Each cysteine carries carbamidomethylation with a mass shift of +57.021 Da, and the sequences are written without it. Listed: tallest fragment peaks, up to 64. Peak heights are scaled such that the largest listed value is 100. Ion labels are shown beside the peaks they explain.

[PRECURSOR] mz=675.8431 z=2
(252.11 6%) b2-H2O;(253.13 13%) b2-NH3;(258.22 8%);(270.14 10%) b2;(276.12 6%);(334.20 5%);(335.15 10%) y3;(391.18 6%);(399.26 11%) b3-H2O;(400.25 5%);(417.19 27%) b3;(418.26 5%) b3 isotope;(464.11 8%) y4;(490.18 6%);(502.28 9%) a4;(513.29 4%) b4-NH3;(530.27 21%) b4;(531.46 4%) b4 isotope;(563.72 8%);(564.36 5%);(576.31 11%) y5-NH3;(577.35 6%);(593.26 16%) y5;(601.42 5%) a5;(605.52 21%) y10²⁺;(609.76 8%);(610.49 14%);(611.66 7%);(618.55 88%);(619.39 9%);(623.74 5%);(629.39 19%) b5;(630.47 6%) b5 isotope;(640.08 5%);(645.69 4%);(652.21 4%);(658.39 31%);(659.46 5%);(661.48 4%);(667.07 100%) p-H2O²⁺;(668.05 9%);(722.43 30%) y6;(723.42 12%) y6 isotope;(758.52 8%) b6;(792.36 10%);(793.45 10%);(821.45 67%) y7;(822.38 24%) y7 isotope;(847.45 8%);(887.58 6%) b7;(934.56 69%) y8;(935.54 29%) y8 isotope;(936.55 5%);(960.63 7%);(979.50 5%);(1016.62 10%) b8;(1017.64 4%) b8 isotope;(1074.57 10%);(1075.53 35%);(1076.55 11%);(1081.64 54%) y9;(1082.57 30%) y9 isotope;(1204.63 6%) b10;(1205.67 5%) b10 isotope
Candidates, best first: {"[Delta:H(2)C(2)]-DKFIVEEESTK": "high, 85%"}
Theoretical neutral mass: 1349.6715 Da; Precursor mass error: +0.1 ppm; Explained intensity: 65%; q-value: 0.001; Species: Bacillus subtilis; Residues the ladder does not order: S9-T10

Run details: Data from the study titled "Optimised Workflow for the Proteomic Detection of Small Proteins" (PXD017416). organism=Bacillus subtilis subsp. subtilis str. 168. Sample conditions: strain: 168 trp+; material: cells; extract: trypsin digest; method: LTQ Orbitrap Elite, CID. Enzyme: trypsin. How were the ions fragmented? By CID. Fragment m/z values are accurate only to about 0.5.